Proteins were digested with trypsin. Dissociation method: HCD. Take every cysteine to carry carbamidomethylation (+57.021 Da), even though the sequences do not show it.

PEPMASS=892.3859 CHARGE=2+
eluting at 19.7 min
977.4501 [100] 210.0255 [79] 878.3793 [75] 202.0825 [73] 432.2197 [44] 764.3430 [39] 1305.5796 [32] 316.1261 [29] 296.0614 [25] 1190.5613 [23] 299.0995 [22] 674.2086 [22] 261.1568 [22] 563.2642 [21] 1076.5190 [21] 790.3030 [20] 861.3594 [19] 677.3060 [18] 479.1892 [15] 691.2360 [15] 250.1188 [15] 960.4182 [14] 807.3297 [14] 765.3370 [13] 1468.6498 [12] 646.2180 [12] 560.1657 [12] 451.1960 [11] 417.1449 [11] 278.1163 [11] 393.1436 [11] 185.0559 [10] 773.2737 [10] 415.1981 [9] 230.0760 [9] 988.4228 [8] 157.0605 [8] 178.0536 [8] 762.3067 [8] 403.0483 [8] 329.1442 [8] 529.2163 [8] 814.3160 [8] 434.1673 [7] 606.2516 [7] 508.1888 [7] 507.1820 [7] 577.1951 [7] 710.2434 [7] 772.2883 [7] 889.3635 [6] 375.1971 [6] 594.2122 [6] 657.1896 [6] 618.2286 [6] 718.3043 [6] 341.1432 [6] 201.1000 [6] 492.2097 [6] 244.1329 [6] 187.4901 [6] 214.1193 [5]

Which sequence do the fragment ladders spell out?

The precursor's neutral mass is 1782.757 Da, given m/z 892.3859 and charge 2+.

y series, read from the C-terminus, beginning at water plus a proton (19.018):
y2 261.1568: +242.1390 = a gap that may be E + L/I, or K + N (this step gives no order)
y3 375.1971: +114.0403 = N
y4 432.2197: +57.0226 = G
y5 563.2642: +131.0445 = M
y6 677.3060: +114.0418 = N
y7 764.3430: +87.0370 = S
y8 878.3793: +114.0363 = N
y9 977.4501: +99.0708 = V
y10 1076.5190: +99.0689 = V
y11 1190.5613: +114.0423 = N
y12 1305.5796: +115.0183 = D
y13 1468.6498: +163.0702 = Y
Step from the last y ion to MH+: 315.11 = a gap that may be E + W (this step gives no order)

b-ion ladder, read starting at the N-terminus, from a single proton (1.007):
b2 202.0825: +201.0752 = a gap that may be N + S (this step gives no order)
b3 316.1261: +114.0436 = N
b4 479.1892: +163.0631 = Y
b5 594.2122: +115.0230 = D
b7 807.3297: +213.1175 = a gap that may be G + R, or N + V (this step gives no order)

From these steps alone: [gap 201.0752]NYDNVVNSNMGN[gap 242.1390].

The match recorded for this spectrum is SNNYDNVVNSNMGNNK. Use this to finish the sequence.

SN weighs 201.075, for the gap of 201.0752.
NK weighs 242.138, for the gap of 242.1390.
Whole peptide: calculated 1782.759 Da, measured 1782.757.

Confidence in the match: 99%
Peak labels: 185.06 -> b2-NH3; 202.08 -> b2; 214.12 -> internal NV; 230.08 -> internal DN; 244.13 -> y2-NH3; 250.12 -> internal NY-CO; 261.16 -> y2; 278.12 -> internal NY; 299.10 -> b3-NH3; 316.13 -> b3; 329.14 -> internal DNV; 375.20 -> y3; 393.14 -> internal NYD; 415.20 -> y4-NH3; 432.22 -> y4; 451.20 -> a4; 479.19 -> b4; 492.21 -> internal YDNV; 507.18 -> internal NNYD; 563.26 -> y5; 577.20 -> b5-NH3; 594.21 -> b5; 677.31 -> y6; 691.24 -> b6-NH3; 764.34 -> y7; 790.30 -> b7-NH3; 807.33 -> b7; 861.36 -> y8-NH3; 878.38 -> y8; 889.36 -> b8-NH3; 960.42 -> y9-NH3; 977.45 -> y9; 1076.52 -> y10; 1190.56 -> y11; 1305.58 -> y12; 1468.65 -> y13